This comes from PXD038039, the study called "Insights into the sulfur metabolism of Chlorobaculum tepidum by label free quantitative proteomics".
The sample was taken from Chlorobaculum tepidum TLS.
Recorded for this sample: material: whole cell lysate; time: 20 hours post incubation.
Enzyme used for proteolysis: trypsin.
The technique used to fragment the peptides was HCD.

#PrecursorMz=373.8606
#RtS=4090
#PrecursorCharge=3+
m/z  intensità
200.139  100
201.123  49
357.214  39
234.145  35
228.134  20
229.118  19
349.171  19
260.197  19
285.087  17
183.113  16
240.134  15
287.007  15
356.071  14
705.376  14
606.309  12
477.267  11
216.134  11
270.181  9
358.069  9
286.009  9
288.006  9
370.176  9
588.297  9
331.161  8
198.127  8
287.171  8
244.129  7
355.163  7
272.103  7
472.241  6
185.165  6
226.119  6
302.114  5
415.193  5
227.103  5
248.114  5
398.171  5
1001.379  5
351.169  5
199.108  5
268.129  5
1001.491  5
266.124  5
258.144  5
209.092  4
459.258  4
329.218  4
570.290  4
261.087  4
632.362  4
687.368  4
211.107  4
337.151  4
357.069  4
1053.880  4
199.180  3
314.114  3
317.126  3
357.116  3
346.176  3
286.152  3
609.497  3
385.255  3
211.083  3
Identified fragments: 234.15 is y2 +SK, 349.17 is y3 +D, 477.27 is y4 +K, 606.31 is y5 +E, 705.38 is y6 +V, 302.11 is b2 +WD, 415.19 is b3 +L, 216.13 is y2-H2O, 331.16 is y3-H2O, 459.26 is y4-H2O, 588.30 is y5-H2O, 687.37 is y6-H2O, 357.21 is internal VEK, 472.24 is internal VEKD
Top hit: WDLVEKDSK (confidence 99%)
Mods: none
Molecular formula: C50H78N12O17
Mass error: -0.7 ppm
Backbone bonds with an ion: 6 of 8
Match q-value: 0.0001
Protein match: GTPase Der (der, Q8KBK3)
Observed mass: 1118.560 Da